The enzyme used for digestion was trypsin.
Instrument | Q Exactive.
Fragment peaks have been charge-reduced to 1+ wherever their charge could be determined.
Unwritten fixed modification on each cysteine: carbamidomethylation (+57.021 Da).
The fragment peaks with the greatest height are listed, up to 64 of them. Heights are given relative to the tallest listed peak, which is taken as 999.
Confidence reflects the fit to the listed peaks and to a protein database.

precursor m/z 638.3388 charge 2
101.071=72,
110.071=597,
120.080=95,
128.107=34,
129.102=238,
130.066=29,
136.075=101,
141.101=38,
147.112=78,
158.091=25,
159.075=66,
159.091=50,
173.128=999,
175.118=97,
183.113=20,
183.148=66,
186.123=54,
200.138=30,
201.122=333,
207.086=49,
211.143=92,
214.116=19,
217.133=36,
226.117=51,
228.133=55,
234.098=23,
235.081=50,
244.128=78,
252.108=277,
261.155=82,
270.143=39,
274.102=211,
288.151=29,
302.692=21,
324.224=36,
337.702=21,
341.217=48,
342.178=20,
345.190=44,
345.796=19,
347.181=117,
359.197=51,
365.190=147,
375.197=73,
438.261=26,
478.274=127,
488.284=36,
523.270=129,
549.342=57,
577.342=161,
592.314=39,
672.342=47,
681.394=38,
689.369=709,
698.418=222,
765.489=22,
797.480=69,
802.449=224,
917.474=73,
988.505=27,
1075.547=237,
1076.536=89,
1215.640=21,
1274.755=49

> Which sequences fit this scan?
TVSADLPFAQAR
Probability: 99%

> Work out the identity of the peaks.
{"Imm-Q": 101.071, "Imm-F": 120.080, "y1-17": 158.091, "internal-SA": 159.075, "a2": 173.128, "y1": 175.118, "b2-18": 183.113, "internal-LP-28": 183.148, "b2": 201.122, "internal-LP": 211.143, "b3-18": 270.143, "internal-SAD": 274.102, "b3": 288.151, "y6^2+": 345.190, "b4": 359.197, "y5": 592.314, "y6-17": 672.342, "y6": 689.369, "y7": 802.449, "y8": 917.474, "y9": 988.505, "y10": 1075.547}